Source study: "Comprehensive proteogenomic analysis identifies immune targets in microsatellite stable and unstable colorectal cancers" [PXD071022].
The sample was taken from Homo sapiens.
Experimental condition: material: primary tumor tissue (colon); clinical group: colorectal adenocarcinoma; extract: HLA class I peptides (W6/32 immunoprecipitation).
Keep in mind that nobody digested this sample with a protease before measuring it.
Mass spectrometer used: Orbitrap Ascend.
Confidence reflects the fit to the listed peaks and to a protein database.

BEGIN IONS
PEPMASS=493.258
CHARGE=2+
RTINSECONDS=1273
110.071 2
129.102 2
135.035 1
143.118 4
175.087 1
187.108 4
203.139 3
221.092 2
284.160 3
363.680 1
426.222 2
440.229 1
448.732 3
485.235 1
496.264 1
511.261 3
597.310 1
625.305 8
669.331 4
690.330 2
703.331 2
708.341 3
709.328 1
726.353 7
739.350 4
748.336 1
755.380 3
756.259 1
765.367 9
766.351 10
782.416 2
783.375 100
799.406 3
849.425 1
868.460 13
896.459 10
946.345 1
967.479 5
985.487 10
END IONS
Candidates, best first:
#1 NPRQETGIA (very strong)
Modified residues: none
Calculated monoisotopic mass: 984.4989 Da
Share of listed intensity explained: 77%
Cleavages seen: 5 of 8
Taxon: Homo sapiens
Observed mass: 984.501 Da
Residues whose order the peaks leave open: N1-Q4
What each peak is:
203.139: y2
363.680: b6(2+)
448.732: b8(2+)
496.264: b4
511.261: PRQE internal
597.310: a5
625.305: b5
669.331: PRQETG internal
708.341: b6-18
709.328: b6-17
726.353: b6
755.380: a7
765.367: b7-18
766.351: b7-17
783.375: b7
868.460: a8
896.459: b8